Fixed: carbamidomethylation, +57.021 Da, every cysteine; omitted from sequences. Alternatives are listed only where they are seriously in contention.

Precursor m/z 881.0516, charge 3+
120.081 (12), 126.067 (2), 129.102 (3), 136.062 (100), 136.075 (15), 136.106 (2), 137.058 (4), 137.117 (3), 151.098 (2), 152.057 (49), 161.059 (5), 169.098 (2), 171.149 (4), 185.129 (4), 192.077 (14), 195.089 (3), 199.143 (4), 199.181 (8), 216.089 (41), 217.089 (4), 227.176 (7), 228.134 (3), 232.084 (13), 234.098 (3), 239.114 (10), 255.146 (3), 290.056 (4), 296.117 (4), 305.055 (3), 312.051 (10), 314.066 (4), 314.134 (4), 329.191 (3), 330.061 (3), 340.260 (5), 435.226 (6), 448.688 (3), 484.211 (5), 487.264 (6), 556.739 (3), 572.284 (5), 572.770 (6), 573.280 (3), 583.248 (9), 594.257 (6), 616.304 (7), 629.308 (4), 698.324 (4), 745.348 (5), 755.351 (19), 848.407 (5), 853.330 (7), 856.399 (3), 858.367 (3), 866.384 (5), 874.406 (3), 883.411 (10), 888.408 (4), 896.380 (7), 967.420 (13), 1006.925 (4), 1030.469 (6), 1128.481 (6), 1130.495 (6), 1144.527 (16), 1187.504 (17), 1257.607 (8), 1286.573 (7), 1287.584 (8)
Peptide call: HTEQSPTDAYGVINFQGGS(+79.97)HSYR(+10.01)
Match confidence: confident, 98%
Other contenders: none in contention
Modified residues: phosphorylation on S19 and a heavy SILAC label on R23
Molecular formula: C104[13C]6H160N29[15N]4O41P
Precursor error: +2.3 ppm
Explained intensity: 39%
Backbone bonds with an ion: 11 of 22
Protein's organism: Homo sapiens
Measured neutral mass: 2640.133 Da
Residues whose order the peaks leave open: H1-T2, E3-S5, P6-D8, I13-Q16, G17-S19, S21-Y22
What each peak is: {"y1": 185.13, "y3": 435.23, "y4": 572.28, "y7": 853.33, "b2": 239.11, "b5": 583.25, "b8": 896.38, "b8^2+": 448.69, "b9": 967.42, "b9^2+": 484.21, "b10": 1130.50, "b11": 1187.50, "b11^2+": 594.26, "b12": 1286.57, "y6-H3PO4": 698.32, "y7-H3PO4": 755.35, "y8-H3PO4": 883.41, "y9-H3PO4": 1030.47, "y10-H3PO4": 1144.53, "y10-H3PO4^2+": 572.77, "y11-H3PO4": 1257.61, "y11-H3PO4^2+": 629.31, "b10-H2O^2+": 556.74, "parent-H3PO4^3+": 848.41, "internal-PTD": 314.13, "Imm-F": 120.08, "Imm-Y": 136.08, "y10-H3PO4^2+ iso1": 573.28, "b12 iso1": 1287.58}

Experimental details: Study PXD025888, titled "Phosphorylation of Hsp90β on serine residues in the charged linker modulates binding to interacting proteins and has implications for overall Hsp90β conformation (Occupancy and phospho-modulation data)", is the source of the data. Species: Homo sapiens. The mass spectrometer was Orbitrap Fusion.